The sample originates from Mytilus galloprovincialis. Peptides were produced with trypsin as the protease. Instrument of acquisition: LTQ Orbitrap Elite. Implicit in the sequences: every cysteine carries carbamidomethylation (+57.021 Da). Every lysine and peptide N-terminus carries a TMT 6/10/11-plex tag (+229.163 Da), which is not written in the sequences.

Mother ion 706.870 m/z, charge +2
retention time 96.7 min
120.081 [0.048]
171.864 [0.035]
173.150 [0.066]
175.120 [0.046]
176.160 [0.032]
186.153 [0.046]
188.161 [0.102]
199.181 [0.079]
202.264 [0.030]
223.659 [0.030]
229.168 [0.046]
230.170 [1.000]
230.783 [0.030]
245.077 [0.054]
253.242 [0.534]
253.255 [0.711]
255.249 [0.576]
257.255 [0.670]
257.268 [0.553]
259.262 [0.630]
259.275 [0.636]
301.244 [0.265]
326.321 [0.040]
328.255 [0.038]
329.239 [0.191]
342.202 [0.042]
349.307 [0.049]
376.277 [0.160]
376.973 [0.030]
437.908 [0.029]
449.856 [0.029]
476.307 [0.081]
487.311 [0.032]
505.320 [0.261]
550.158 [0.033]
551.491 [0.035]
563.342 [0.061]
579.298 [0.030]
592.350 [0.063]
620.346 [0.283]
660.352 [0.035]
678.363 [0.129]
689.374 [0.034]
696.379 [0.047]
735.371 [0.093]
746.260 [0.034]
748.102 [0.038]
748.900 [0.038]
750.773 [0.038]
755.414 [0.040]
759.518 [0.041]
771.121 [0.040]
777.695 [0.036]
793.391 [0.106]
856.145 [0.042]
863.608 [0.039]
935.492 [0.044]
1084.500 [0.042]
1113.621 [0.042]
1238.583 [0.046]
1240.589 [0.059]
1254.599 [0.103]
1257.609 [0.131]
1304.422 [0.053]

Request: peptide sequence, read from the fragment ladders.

The 2+ precursor at m/z 706.870 corresponds to a neutral mass of 1411.725 Da.

Start at 19.018 (water plus a proton) and follow the y series from the C-terminus:
y1 376.277: +357.259 = K(+229.16)
y2 505.320: +129.043 = E
y3 620.346: +115.026 = D
y4 735.371: +115.025 = tentatively D
y 1084.500: +349.129 = a mass that would fit W + Y
Difference between MH+ and the last y ion: 328.23 = V with the terminal +229.16

We read the b series from the N-terminus, starting from a proton (1.007):
b1 329.239: +328.232 = V with the terminal +229.16
b2 476.307: +147.068 = F
b3 563.342: +87.035 = S
b4 678.363: +115.021 = D
b5 793.391: +115.028 = tentatively D
Gap between the last b ion and the whole peptide (MH+, less water): 601.33 = a stretch that the mass alone does not identify

Result: VFSD[115.028 Da]DEK, incomplete where a mass is shown.

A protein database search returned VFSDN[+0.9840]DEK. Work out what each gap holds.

115.028: N[+0.9840], 115.027 by calculation
Whole peptide: calculated 1411.724 Da, measured 1411.725.

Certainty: 99%
Matched peaks: 120.081 [imm F], 230.170 [tag ion], 301.244 [a1], 329.239 [b1], 376.277 [y1], 476.307 [b2], 487.311 [y2-H2O], 505.320 [y2], 563.342 [b3], 620.346 [y3], 660.352 [b4-H2O], 678.363 [b4], 735.371 [y4], 793.391 [b5], 1084.500 [y7]